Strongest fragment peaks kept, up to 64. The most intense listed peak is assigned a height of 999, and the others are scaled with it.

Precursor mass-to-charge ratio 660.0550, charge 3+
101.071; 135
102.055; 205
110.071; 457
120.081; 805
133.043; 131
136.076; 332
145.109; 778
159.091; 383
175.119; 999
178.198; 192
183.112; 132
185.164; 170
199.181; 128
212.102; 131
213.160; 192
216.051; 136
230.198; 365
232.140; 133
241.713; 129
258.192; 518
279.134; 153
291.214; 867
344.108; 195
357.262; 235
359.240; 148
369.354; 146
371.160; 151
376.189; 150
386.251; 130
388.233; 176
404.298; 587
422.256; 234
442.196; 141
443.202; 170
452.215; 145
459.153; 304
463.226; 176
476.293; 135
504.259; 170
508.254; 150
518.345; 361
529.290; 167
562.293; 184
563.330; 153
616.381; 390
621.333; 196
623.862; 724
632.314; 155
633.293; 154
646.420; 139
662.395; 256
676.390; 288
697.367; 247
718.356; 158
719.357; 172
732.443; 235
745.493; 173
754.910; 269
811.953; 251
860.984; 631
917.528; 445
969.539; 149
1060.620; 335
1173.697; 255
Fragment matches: 175.12 y1, 120.08 imm(F), 145.11 intact tag, 623.86 y11++, 860.98 y15++, 258.19 b1, 110.07 imm(H), 230.20 a1, 676.39 y6, 754.91 y13++, 732.44 b5, 357.26 b2, 376.19 internal IFD, 969.54 y9-NH3
Likeliest peptide: (itraq4)-IVIFDLFGPRPGHPLR, probability 90%
Modified residues: an iTRAQ 4-plex tag on the N-terminus | Chemical formula: C92[13C]3H148N25[15N]O20 | Share of listed intensity explained: 38% | Backbone bonds with an ion: 6 of 15 | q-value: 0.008 | Protein match: Glycerophosphodiester phosphodiesterase domain-containing protein 4 (Gdpd4, Q3TT99)

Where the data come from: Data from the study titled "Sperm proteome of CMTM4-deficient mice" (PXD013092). Origin (species): Mus musculus. Experimental condition: material: sperm; itraq mix: Cmtm4 knockout and wild type. Peptides were generated by digestion with trypsin. Acquisition instrument: Q Exactive.